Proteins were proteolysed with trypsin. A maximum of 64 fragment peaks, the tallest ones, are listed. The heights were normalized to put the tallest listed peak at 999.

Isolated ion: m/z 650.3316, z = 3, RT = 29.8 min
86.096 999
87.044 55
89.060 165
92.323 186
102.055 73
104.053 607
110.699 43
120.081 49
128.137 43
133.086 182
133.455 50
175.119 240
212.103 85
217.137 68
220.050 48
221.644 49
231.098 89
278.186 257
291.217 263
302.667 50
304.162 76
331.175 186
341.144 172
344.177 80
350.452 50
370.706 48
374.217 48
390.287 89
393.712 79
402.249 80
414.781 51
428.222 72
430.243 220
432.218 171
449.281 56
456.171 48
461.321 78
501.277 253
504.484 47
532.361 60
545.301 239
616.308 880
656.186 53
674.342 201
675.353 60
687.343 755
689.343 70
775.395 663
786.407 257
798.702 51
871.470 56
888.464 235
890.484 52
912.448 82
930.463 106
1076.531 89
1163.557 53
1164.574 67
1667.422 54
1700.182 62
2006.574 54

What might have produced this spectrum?
(itraq4)-GEVADAVSGMLTELQER [0.99]

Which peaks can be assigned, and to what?
| m/z | ion |
|---|---|
| 86.096 | L/I immonium |
| 102.055 | E immonium |
| 104.053 | M immonium |
| 175.119 | y1 |
| 231.098 | int(TE) |
| 304.162 | y2 |
| 331.175 | b2 |
| 402.249 | a3 |
| 430.243 | b3 |
| 432.218 | y3 |
| 501.277 | b4 |
| 545.301 | y4 |
| 616.308 | b5 |
| 674.342 | y5 |
| 687.343 | b6 |
| 775.395 | y6 |
| 786.407 | b7 |
| 888.464 | y7 |
| 912.448 | b9-H2O |
| 930.463 | b9 |
| 1076.531 | y9 |
| 1163.557 | y10 |

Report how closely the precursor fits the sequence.
Compared with the calculated m/z (650.3304), the error amounts to +1.9 ppm.

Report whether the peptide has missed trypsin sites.
Count: 0.